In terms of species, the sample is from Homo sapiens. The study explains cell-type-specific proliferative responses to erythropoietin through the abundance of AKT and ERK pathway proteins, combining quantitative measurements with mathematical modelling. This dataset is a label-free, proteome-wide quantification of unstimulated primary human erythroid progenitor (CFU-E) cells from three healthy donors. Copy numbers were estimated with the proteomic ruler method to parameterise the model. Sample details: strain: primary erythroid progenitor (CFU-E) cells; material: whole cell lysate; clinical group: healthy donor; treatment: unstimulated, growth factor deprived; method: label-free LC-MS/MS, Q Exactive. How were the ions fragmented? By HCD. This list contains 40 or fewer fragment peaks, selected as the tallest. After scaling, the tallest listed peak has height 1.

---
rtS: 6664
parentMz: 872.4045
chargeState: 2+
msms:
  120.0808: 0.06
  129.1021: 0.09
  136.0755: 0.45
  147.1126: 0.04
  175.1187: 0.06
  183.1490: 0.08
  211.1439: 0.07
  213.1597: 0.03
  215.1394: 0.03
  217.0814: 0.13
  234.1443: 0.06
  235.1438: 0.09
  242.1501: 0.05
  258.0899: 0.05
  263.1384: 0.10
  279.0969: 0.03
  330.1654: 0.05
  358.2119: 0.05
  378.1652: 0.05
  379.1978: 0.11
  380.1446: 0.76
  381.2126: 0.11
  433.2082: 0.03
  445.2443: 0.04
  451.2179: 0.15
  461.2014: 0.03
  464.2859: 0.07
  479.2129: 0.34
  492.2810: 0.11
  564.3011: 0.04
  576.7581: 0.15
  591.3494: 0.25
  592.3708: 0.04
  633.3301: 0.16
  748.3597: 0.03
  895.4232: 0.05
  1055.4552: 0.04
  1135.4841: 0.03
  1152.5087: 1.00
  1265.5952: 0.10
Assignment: TDYVIPC[Carbamidomethyl]FDSVNSAR (prob. 99%)
PTMs: carbamidomethylation on C7; Theoretical neutral mass: 1742.7934 Da; Intensity explained: 78%; Backbone bonds with an ion: 9 of 14; Taxon: Homo sapiens; Observed mass: 1742.794 Da
Annotated peaks:
immonium F	120.0808
immonium Y	136.0755
y(1)	175.1187
int(IP-28)	183.1490
int(IP)	211.1439
int(VI)	213.1597
b(2)	217.0814
int(YV-28)	235.1438
int(PC[Carbamidomethyl])	258.0899
int(YV)	263.1384
int(DY)	279.0969
int(DYV)	378.1652
b(3)	380.1446
a(4)	451.2179
b(4)-18	461.2014
b(4)	479.2129
y(10)(2+)	576.7581
y(6)	633.3301
y(7)	748.3597
y(8)	895.4232
y(9)	1055.4552
y(10)-17	1135.4841
y(10)	1152.5087
y(11)	1265.5952